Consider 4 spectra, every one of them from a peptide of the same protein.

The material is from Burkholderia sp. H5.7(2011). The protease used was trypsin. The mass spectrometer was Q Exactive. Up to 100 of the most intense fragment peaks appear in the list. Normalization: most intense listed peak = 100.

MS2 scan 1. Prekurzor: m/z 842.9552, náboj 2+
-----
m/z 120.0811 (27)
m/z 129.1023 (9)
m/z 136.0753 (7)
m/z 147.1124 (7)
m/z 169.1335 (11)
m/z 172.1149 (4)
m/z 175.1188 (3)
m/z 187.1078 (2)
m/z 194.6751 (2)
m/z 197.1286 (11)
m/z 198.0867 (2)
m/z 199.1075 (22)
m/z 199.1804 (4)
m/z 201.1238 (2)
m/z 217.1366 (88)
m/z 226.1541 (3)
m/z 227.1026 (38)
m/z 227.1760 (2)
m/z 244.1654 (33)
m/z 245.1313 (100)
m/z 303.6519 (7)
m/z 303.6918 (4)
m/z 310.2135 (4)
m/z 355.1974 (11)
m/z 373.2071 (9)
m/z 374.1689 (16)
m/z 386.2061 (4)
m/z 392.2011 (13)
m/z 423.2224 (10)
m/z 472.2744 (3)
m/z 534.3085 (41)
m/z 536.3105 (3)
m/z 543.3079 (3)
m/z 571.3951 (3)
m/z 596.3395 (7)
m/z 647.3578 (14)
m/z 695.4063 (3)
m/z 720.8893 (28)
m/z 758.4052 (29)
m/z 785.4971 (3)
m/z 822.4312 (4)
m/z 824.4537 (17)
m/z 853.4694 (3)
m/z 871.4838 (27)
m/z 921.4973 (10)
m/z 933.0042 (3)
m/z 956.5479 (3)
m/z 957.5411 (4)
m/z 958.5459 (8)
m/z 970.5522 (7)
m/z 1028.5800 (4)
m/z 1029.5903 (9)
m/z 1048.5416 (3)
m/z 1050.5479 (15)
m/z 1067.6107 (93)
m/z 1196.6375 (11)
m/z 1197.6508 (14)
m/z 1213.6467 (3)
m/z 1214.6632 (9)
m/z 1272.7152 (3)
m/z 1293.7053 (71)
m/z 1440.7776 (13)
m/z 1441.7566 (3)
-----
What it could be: {"MIFPEPVISQAVEPK": "99%"}
Fragment annotation: {"120.0811": "immonium F", "129.1023": "y(1)-18", "147.1124": "y(1)", "169.1335": "internal PV-28", "197.1286": "internal PV", "199.1075": "internal PE-28", "201.1238": "internal IS", "217.1366": "a(2)", "226.1541": "y(2)-18", "227.1026": "internal PE", "244.1654": "y(2)", "245.1313": "b(2)", "310.2135": "internal PVI", "355.1974": "y(3)-18", "373.2071": "y(3)", "374.1689": "internal FPE", "386.2061": "internal SQAV", "392.2011": "b(3)", "423.2224": "internal PEPV", "472.2744": "y(4)", "534.3085": "y(10)^2", "536.3105": "internal PEPVI", "543.3079": "y(5)", "596.3395": "internal PVISQA", "647.3578": "y(12)^2", "720.8893": "y(13)^2", "758.4052": "y(7)", "853.4694": "y(8)-18", "871.4838": "y(8)", "970.5522": "y(9)", "1067.6107": "y(10)", "1196.6375": "y(11)", "1197.6508": "y(11) 13C", "1213.6467": "b(11)", "1293.7053": "y(12)", "1440.7776": "y(13)", "1441.7566": "b(13)"}

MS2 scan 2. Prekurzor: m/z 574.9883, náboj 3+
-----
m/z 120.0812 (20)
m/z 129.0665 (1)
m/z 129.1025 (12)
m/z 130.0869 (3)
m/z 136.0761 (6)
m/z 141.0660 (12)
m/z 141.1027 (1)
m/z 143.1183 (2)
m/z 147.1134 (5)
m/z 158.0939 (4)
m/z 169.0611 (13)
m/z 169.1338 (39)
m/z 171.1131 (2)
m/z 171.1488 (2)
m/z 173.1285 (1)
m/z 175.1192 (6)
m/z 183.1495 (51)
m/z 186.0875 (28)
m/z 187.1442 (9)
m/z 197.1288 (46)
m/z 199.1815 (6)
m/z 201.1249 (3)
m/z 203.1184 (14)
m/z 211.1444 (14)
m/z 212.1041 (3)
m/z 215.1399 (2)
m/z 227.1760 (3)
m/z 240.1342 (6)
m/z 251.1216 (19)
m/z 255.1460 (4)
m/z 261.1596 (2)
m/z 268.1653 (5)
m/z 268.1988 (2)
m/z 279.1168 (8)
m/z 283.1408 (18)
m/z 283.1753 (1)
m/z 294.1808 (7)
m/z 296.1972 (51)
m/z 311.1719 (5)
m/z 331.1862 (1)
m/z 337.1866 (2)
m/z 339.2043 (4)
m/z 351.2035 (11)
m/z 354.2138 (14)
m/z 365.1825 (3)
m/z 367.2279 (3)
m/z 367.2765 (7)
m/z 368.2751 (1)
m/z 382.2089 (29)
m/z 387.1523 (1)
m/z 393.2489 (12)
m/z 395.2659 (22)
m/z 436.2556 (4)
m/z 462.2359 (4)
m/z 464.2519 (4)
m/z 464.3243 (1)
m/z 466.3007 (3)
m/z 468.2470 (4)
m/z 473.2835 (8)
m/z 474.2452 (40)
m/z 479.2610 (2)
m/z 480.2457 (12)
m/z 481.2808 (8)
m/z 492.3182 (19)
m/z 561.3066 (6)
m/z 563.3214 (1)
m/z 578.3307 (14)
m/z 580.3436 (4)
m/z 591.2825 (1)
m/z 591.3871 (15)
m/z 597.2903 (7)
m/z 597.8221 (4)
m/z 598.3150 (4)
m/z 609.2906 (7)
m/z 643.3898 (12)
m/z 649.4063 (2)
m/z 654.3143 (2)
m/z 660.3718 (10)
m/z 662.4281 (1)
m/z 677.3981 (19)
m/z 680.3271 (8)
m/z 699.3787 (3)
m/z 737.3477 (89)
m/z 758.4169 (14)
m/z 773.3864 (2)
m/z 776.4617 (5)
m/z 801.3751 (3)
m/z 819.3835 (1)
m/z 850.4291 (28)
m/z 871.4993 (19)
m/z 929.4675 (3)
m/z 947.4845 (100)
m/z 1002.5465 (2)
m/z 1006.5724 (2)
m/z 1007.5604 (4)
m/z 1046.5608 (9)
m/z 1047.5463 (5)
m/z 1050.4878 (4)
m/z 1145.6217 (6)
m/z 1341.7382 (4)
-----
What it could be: {"ANPVPVVVPIGAEEGFK": "99%"}
Fragment annotation: {"120.0812": "immonium F", "129.0665": "internal GA", "129.1025": "y(1)-18", "130.0869": "y(1)-17", "143.1183": "internal IG-28", "147.1134": "y(1)", "158.0939": "a(2)", "169.0611": "b(2)-17", "169.1338": "internal PV-28", "171.1131": "internal IG", "183.1495": "internal PI-28", "186.0875": "b(2)", "197.1288": "internal PV", "211.1444": "internal PI", "212.1041": "internal NP", "255.1460": "a(3)", "268.1653": "internal PIG", "283.1408": "b(3)", "294.1808": "y(2)", "296.1972": "internal VPV", "311.1719": "internal NPV", "339.2043": "internal PIGA", "351.2035": "y(3)", "354.2138": "a(4)", "365.1825": "b(4)-17", "382.2089": "b(4)", "387.1523": "internal GAEE", "393.2489": "internal PVPV", "395.2659": "internal VPVV", "462.2359": "b(5)-17", "468.2470": "internal PIGAE", "474.2452": "y(9)^2", "479.2610": "b(5)", "480.2457": "y(4)", "492.3182": "internal PVPVV", "561.3066": "b(6)-17", "578.3307": "b(6)", "591.2825": "y(5)-18", "591.3871": "internal PVPVVV", "597.2903": "internal PIGAEE", "609.2906": "y(5)", "649.4063": "a(7)", "660.3718": "b(7)-17", "677.3981": "b(7)", "680.3271": "y(6)", "737.3477": "y(7)", "776.4617": "b(8)", "850.4291": "y(8)", "929.4675": "y(9)-18", "947.4845": "y(9)", "1046.5608": "y(10)", "1145.6217": "y(11)", "1341.7382": "y(13)"}

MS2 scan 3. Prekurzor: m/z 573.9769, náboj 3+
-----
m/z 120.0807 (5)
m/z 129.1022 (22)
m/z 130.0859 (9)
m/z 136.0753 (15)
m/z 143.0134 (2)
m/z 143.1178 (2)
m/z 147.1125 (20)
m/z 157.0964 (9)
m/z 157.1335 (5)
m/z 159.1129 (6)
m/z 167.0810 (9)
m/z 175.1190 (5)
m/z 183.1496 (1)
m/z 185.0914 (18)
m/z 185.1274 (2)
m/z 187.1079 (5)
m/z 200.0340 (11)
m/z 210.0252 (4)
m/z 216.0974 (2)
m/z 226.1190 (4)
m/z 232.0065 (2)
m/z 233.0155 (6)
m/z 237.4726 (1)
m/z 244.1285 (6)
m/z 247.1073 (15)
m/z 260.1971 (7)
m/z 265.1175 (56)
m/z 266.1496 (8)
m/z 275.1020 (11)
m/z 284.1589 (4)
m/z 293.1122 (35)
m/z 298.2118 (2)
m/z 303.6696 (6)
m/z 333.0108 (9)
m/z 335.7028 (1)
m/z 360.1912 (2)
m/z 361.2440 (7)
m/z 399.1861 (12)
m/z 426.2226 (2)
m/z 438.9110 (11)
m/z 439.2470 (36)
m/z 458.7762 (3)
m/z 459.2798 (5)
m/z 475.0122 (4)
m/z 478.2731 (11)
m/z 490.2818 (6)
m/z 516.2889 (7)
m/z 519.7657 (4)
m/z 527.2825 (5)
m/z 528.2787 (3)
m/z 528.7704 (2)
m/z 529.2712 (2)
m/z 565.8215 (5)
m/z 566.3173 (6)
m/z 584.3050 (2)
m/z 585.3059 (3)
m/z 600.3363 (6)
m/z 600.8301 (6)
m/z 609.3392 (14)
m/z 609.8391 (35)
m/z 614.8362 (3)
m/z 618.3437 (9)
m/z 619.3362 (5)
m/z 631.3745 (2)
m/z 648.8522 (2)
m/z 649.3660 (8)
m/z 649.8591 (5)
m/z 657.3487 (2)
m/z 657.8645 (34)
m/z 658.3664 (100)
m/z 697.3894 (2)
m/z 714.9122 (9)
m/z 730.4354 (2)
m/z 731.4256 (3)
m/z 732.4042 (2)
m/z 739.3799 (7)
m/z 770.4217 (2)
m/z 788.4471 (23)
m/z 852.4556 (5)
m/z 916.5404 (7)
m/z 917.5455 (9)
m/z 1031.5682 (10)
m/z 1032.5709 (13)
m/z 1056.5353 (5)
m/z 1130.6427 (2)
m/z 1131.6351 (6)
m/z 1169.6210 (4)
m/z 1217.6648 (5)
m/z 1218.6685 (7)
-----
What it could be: {"EYIPSVDKGIQETLK": "99%"}
Fragment annotation: {"129.1022": "y(1)-18", "130.0859": "y(1)-17", "136.0753": "immonium Y", "147.1125": "y(1)", "260.1971": "y(2)", "265.1175": "a(2)", "266.1496": "internal PSV-18", "275.1020": "b(2)-18", "284.1589": "internal PSV", "293.1122": "b(2)", "361.2440": "y(3)", "399.1861": "internal PSVD", "438.9110": "y(12)^3", "458.7762": "y(8)^2", "490.2818": "y(4)", "516.2889": "y(9)^2", "527.2825": "internal PSVDK", "565.8215": "y(10)^2", "584.3050": "internal PSVDKG", "600.3363": "y(5)-18", "600.8301": "y(11)-17^2", "609.3392": "y(11)^2", "618.3437": "y(5)", "648.8522": "y(12)-18^2", "657.8645": "y(12)^2", "731.4256": "y(6)", "788.4471": "y(7)", "916.5404": "y(8)", "1031.5682": "y(9)", "1032.5709": "y(9) 13C", "1130.6427": "y(10)", "1217.6648": "y(11)", "1218.6685": "y(11) 13C"}

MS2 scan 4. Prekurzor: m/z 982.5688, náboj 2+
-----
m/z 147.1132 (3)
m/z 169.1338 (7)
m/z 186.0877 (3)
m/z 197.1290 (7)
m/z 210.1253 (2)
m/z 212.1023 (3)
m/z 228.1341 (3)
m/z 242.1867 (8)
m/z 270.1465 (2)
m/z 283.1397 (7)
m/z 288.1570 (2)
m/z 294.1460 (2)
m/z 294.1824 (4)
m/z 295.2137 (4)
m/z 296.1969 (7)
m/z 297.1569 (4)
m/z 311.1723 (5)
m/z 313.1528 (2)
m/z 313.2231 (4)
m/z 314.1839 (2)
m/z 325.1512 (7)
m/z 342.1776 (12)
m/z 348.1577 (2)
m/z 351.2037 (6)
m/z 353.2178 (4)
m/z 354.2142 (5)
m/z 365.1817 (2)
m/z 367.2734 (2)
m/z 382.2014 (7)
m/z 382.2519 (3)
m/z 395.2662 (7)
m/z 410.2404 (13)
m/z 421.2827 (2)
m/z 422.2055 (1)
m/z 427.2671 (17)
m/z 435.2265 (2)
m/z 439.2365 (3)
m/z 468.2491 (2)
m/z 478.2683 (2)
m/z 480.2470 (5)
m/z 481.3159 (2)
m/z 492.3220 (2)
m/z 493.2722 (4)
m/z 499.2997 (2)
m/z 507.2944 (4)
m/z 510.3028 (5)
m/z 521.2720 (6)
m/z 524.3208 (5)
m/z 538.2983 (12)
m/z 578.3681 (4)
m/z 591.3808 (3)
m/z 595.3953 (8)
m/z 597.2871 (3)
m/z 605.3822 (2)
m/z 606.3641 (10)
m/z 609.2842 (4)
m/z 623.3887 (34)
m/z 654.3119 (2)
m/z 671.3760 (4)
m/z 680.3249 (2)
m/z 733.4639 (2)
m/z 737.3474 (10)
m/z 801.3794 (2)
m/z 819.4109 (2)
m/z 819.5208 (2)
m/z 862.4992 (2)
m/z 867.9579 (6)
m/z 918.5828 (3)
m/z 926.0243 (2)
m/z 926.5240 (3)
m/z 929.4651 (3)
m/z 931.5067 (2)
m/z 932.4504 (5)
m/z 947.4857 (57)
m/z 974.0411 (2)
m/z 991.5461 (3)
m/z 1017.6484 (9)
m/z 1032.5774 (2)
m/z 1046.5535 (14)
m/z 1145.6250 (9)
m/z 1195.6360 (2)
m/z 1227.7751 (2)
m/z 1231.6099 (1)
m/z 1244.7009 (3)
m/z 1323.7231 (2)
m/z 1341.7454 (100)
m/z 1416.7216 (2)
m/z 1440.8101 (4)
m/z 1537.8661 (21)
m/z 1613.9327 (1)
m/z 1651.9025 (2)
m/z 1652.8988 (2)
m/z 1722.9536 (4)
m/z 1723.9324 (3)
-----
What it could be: {"LKANPVPVVVPIGAEEGFK": "99%"}
Fragment annotation: {"147.1132": "y(1)", "169.1338": "internal PV-28", "186.0877": "internal AN", "197.1290": "internal PV", "212.1023": "internal NP", "242.1867": "b(2)", "283.1397": "internal ANP", "294.1824": "y(2)", "295.2137": "b(3)-18", "296.1969": "b(3)-17", "311.1723": "internal NPV", "313.2231": "b(3)", "314.1839": "internal KAN", "351.2037": "y(3)", "395.2662": "internal VPVV", "410.2404": "b(4)-17", "427.2671": "b(4)", "468.2491": "internal PIGAE", "480.2470": "y(4)", "492.3220": "internal PVPVV", "507.2944": "b(5)-17", "524.3208": "b(5)", "595.3953": "a(6)", "597.2871": "internal PIGAEE", "605.3822": "b(6)-18", "606.3641": "b(6)-17", "609.2842": "y(5)", "623.3887": "b(6)", "671.3760": "y(13)^2", "680.3249": "y(6)", "737.3474": "y(7)", "918.5828": "b(9)", "926.0243": "y(18)^2", "926.5240": "y(18)^2 13C", "947.4857": "y(9)", "1017.6484": "b(10)", "1046.5535": "y(10)", "1145.6250": "y(11)", "1227.7751": "b(12)", "1244.7009": "y(12)", "1323.7231": "y(13)-18", "1341.7454": "y(13)", "1440.8101": "y(14)", "1537.8661": "y(15)", "1613.9327": "b(16)", "1651.9025": "y(16)", "1652.8988": "y(16) 13C", "1722.9536": "y(17)"}

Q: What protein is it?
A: Elongation factor G (fusA, A0A0J5VT33, Burkholderia cepacia).

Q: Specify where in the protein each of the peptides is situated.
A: LKANPVPVVVPIGAEEGFK (162-180), ANPVPVVVPIGAEEGFK (164-180), MIFPEPVISQAVEPK (407-421), EYIPSVDKGIQETLK (543-557).

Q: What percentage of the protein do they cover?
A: 7% (49 of 700 residues).